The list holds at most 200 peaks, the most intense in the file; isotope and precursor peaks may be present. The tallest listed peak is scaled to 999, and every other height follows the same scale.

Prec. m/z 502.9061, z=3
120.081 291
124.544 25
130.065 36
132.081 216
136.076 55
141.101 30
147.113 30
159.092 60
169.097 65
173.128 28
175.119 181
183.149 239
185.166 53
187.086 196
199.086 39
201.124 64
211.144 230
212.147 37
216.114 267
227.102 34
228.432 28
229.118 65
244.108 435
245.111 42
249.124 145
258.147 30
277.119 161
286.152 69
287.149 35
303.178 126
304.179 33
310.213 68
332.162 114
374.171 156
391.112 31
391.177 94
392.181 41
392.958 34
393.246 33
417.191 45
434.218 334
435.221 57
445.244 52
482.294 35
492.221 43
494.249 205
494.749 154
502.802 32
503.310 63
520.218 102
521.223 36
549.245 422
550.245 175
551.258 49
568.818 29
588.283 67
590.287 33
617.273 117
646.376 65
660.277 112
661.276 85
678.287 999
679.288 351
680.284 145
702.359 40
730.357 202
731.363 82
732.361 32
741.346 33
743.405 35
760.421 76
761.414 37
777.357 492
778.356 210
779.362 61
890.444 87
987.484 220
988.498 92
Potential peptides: {"GWFEPLVEDMQR": "99%"}
Chemical formula: C68H99N17O20S
Theoretical neutral mass: 1505.6973 Da
Error: -0.5 ppm
Intensity explained: 80%
Bonds covered: 10 of 11
Stretches of unproven order: G1-W2
What each peak is: 120.08 = imm F | 159.09 = imm W | 175.12 = y1 | 183.15 = internal PL-CO | 201.12 = internal VE-CO | 211.14 = internal PL | 212.15 = internal PL+i | 216.11 = a2 | 227.10 = internal EP | 229.12 = internal VE | 244.11 = b2 | 245.11 = b2+i | 249.12 = internal FE-CO | 277.12 = internal FE | 286.15 = y2-NH3 | 303.18 = y2 | 304.18 = y2+i | 310.21 = internal PLV | 374.17 = internal FEP | 391.18 = b3 | 392.18 = b3+i | 417.19 = y3-NH3 | 434.22 = y3 | 435.22 = y3+i | 492.22 = a4 | 494.25 = y8^2 | 494.75 = y8^2+i | 520.22 = b4 | 521.22 = b4+i | 549.25 = y4 | 550.25 = y4+i | 617.27 = b5 | 660.28 = y5-H2O | 661.28 = y5-H2O+i | 678.29 = y5 | 679.29 = y5+i | 702.36 = a6 | 730.36 = b6 | 731.36 = b6+i | 732.36 = b6+2i | 777.36 = y6 | 778.36 = y6+i | 779.36 = y6+2i | 890.44 = y7 | 987.48 = y8

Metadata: Taxon: Rattus norvegicus. Recorded for this sample: material: decellularized polycaprolactone fiber reinforced biotube. Cleavage enzyme: trypsin. Recorded with HCD fragmentation (instrument: Orbitrap Fusion).